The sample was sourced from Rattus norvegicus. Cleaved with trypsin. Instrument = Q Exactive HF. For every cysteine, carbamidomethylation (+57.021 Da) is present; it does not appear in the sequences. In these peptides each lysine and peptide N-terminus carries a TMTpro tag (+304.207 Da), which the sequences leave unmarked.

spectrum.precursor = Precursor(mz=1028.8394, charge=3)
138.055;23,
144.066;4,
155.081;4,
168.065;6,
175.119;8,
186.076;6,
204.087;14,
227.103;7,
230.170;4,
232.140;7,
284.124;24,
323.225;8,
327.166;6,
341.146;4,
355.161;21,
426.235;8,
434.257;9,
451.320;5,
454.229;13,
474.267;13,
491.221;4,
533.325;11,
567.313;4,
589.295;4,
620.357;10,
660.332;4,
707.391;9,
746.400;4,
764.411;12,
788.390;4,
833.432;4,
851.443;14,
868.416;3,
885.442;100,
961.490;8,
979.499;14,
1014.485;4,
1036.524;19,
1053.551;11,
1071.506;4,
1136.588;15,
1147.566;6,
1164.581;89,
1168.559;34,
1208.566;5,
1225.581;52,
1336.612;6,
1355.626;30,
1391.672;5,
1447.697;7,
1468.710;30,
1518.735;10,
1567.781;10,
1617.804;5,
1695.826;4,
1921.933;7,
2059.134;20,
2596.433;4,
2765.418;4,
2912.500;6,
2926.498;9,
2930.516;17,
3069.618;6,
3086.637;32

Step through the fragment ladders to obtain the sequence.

Precursor m/z 1028.8394, charge 3+, neutral mass 3083.496 Da.

From the C-terminus, the y series, with water plus one proton (19.018) as its origin:
y1 175.119: +156.101 = R
y2 232.140: +57.021 = G
y4 474.267: +242.127 = tentatively E + L/I, order unknown
y5 589.295: +115.028 = D
y6 660.332: +71.037 = A
y? 788.390: +128.058 = tentatively Q, or A + G, order unknown
y? 885.442: +97.052 = P
y? 1014.485: +129.043 = E
y? 1071.506: +57.021 = G
y? 1168.559: +97.053 = P
y? 1225.581: +57.022 = G
What is left from the last y ion to MH+: 1858.92 = a gap that this step does not resolve

b ladder, read from the N-terminal end, beginning with a proton (1.007):
b1 434.257: +433.250 = E with the terminal +304.21
b2 533.325: +99.068 = V
b3 620.357: +87.032 = S
b4 707.391: +87.034 = S
b5 764.411: +57.020 = G
b6 851.443: +87.032 = S
b7 979.499: +128.056 = Q
b8 1036.524: +57.025 = G
b9 1164.581: +128.057 = Q
b? 1447.697: +283.116 = tentatively P + W, order unknown
b? 1518.735: +71.038 = A
b? 1617.804: +99.069 = V

From b 1617.804, y 1225.581 and the neutral mass: 242.13 = tentatively E + L/I, order unknown

Reading, N- to C-terminus: EVSSGSQGQ(283.116 Da)AV(242.13 Da)GPGEP(128.058 Da)AD(242.127 Da)GR (unresolved stretches are given as masses).

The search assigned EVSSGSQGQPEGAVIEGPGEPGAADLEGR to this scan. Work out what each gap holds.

- PEG: calculated 283.117, observed 283.116
- IE: calculated 242.127, observed 242.13
- GA: calculated 128.059, observed 128.058
- LE: calculated 242.127, observed 242.127
Calculated mass 3083.497 Da; observed 3083.496 Da.

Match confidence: very strong, 99%
Explained peaks:
mz,ion
175.12,y1
232.14,y2
474.27,y4
589.30,y5
660.33,y6
788.39,y8
885.44,y9
1014.49,y10
1071.51,y11
1168.56,y12
1225.58,y13
434.26,b1
533.33,b2
620.36,b3
707.39,b4
764.41,b5
851.44,b6
979.50,b7
1036.52,b8
1164.58,b9
1447.70,b12
1518.74,b13
1617.80,b14
868.42,y9-NH3
1336.61,y14-H2O
746.40,b5-H2O
833.43,b6-H2O
961.49,b7-H2O
1136.59,a9
155.08,int(GP)
227.10,int(PE)
284.12,int(PEG)
341.15,int(EGPG)
355.16,int(QPE)
454.23,int(PEGAV)
567.31,int(PEGAVI)